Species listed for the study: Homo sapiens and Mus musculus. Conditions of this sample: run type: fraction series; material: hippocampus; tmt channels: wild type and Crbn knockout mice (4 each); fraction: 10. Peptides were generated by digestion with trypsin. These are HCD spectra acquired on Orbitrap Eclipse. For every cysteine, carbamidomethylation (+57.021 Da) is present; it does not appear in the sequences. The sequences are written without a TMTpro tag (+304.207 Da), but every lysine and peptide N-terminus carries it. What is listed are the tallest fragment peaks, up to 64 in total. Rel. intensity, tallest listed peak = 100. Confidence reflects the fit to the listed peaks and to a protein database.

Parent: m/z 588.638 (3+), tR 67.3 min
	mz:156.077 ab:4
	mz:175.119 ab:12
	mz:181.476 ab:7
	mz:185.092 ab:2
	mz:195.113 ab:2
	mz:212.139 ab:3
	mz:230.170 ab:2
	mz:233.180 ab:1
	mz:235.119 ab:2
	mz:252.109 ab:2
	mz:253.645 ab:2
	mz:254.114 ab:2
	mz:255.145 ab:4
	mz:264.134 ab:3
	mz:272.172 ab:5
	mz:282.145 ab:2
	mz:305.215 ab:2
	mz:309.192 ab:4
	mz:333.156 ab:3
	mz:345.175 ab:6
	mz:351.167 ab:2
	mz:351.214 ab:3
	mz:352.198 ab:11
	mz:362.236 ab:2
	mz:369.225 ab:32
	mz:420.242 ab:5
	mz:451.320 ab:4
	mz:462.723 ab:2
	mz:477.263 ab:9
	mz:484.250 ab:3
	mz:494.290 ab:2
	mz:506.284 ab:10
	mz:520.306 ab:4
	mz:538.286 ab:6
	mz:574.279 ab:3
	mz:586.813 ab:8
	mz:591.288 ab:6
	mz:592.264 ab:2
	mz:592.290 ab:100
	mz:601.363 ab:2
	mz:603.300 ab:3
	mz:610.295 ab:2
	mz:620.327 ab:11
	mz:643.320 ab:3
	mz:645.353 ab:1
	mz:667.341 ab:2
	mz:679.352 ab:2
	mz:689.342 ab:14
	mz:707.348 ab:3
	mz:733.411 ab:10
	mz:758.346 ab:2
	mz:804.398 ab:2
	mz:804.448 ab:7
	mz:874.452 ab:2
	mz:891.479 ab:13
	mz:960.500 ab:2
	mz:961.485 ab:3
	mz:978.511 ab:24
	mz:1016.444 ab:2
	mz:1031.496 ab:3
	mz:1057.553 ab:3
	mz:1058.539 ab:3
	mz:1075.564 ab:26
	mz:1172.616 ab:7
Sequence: DGDPPSSALNHPPR
ID confidence: firm, 99%
Could also be: none in contention
Theoretical neutral mass: 1762.8923 Da | Matched intensity: 82% | Backbone bonds with an ion: 13 of 13 | From protein: 480-kDa ankyrinG (Ank3, W6PPR4) | Protein's organism: Mus musculus | Order not fixed by the main ion series: none
Matched peaks: y1 = 175.119, int PS = 185.092, int PP = 195.113, int HP = 235.119, int NH = 252.109, y4++ = 253.645, y2-NH3 = 255.145, int PPS-H2O = 264.134, y2 = 272.172, int PPS = 282.145, intact tag = 305.215, y3-H2O = 351.214, y3-NH3 = 352.198, y3 = 369.225, b1 = 420.242, b2 = 477.263, y4 = 506.284, y10++ = 538.286, b3-H2O = 574.279, y11++ = 586.813, b3 = 592.290, y5-NH3 = 603.300, y5 = 620.327, b4 = 689.342, y6 = 733.411, y7 = 804.448, y8-NH3 = 874.452, y8 = 891.479, y9-H2O = 960.500, y9-NH3 = 961.485, y9 = 978.511, b8 = 1031.496, y10-H2O = 1057.553, y10-NH3 = 1058.539, y10 = 1075.564, y11 = 1172.616